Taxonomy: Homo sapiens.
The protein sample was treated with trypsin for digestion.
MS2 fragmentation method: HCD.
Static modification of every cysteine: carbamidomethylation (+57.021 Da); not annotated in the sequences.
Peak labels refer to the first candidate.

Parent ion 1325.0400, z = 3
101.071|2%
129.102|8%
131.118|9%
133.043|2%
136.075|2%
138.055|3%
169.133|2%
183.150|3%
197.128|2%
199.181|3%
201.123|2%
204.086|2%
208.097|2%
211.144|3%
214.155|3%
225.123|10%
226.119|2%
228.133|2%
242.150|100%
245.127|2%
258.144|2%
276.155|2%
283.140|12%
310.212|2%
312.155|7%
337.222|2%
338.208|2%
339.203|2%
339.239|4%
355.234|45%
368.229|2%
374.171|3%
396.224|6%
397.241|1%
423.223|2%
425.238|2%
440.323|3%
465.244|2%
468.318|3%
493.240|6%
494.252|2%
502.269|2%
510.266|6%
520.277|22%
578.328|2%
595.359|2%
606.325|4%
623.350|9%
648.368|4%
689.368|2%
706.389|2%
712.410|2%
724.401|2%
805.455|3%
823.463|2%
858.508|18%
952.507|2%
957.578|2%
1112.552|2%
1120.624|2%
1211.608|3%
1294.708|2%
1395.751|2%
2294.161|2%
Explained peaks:
276.155 y2+ +EK
423.223 y3+ +F
520.277 y4+ +P
648.368 y5+ +K
858.508 y7+ +PL
957.578 y8+ +V
1294.708 y11+ +SSY
1395.751 y12+ +T
2294.161 y20+
242.150 b2+ +LQ
355.234 b3+ +I
468.318 b4+ +I
129.102 y1-H2O+
258.144 y2-H2O+
502.269 y4-H2O+
689.368 y12-H2O++
225.123 b2-NH3+
337.222 b3-H2O+
338.208 b3-NH3+
214.155 a2+
440.323 a4+
169.133 internal VP-CO
183.150 internal IP-CO
197.128 internal VP
201.123 internal TV
211.144 internal IP
228.133 internal LN
245.127 internal PF
283.140 internal PGQ
310.212 internal VPL
312.155 internal PVD
339.239 internal PLK
374.171 internal PFE
396.224 internal IPGQ
425.238 internal PVDL
510.266 internal PGQLN
623.350 internal PGQLNI
101.071 Q immonium
133.043 C(cam) immonium
136.075 Y immonium
Call: LQIIPGQLNITVECVPVDLSNCITSSYVPLKPFEK at M+1
Probability correct: 0.85
Close rivals: none
Theoretical neutral mass: 3971.0788 Da
Share of listed intensity explained: 83%
Bonds covered: 12 of 34
Taxon: Homo sapiens